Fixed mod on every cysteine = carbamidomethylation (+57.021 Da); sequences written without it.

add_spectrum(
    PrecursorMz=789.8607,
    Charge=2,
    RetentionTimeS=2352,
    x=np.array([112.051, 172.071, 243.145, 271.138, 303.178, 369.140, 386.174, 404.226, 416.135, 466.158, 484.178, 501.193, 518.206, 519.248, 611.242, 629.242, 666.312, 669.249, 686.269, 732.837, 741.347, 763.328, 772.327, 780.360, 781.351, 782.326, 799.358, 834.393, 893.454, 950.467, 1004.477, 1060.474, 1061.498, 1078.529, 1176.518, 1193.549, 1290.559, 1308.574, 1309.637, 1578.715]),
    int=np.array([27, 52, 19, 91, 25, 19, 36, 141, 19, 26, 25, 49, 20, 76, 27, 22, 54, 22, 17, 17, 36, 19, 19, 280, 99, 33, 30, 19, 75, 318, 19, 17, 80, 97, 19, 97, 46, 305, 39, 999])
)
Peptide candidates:
1) NGVDDQGINFDTGAR	99%
Modifications: none
Elemental formula: C64H99N21O26
Monoisotopic mass: 1577.7070 Da
Precursor error: -0.1 ppm
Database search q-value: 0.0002
Protein match: Probable fructokinase-1 (At2g31390, Q9SID0)
Location: 79-93
Measured neutral mass: 1577.707 Da
Stretches of unproven order: G13-R15
Fragment matches: 303.178 -> y3; 404.226 -> y4; 519.248 -> y5; 666.312 -> y6; 780.360 -> y7; 893.454 -> y8; 950.467 -> y9; 1078.529 -> y10; 1193.549 -> y11; 1308.574 -> y12; 732.837 -> y14(2+); 172.071 -> b2; 271.138 -> b3; 386.174 -> b4; 501.193 -> b5; 629.242 -> b6; 686.269 -> b7; 799.358 -> b8; 1060.474 -> b10; 763.328 -> y7-17; 1061.498 -> y10-17; 1176.518 -> y11-17; 1290.559 -> y12-18; 369.140 -> b4-17; 611.242 -> b6-18; 669.249 -> b7-17; 782.326 -> b8-17; 243.145 -> a3; 781.351 -> prec-17(2+); 1578.715 -> prec

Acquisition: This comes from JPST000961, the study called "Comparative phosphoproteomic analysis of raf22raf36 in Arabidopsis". The sample was taken from Arabidopsis thaliana. Enzymatic digestion was performed using trypsin. Acquired on TripleTOF 5600.